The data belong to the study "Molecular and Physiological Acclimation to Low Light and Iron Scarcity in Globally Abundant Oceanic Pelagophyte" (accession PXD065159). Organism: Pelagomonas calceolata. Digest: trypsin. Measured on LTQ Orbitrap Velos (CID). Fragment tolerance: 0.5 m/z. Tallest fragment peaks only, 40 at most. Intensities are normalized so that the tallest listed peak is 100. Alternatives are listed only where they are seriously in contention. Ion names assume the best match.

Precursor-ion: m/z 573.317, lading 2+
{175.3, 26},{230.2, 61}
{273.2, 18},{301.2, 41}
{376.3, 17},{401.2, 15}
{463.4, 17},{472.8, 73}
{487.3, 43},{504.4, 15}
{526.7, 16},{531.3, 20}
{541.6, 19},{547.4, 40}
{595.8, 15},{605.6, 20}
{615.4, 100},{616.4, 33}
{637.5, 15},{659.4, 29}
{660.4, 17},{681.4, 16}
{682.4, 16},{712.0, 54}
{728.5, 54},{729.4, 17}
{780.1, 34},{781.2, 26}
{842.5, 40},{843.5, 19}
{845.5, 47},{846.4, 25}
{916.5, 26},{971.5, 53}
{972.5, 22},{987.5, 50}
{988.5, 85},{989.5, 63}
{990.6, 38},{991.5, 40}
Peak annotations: y1+ (175.3), y4+ (531.3), y5+ (659.4), y6+ (845.5), b1+ (301.2), b2+ (487.3), b3+ (615.4), b4+ (728.5), b5+ (842.5), b6+ (971.5), y3-NH3+ (401.2), a1+ (273.2), b3+ isotope (616.4), b4+ isotope (729.4), b5+ isotope (843.5), y6+ isotope (846.4), b6+ isotope (972.5)
Call: [TMT6plex]-AWQLNER
Probability: 0.99
Mods: a TMT 6/10/11-plex tag on the N-terminus | Theoretical neutral mass: 1144.6192 Da | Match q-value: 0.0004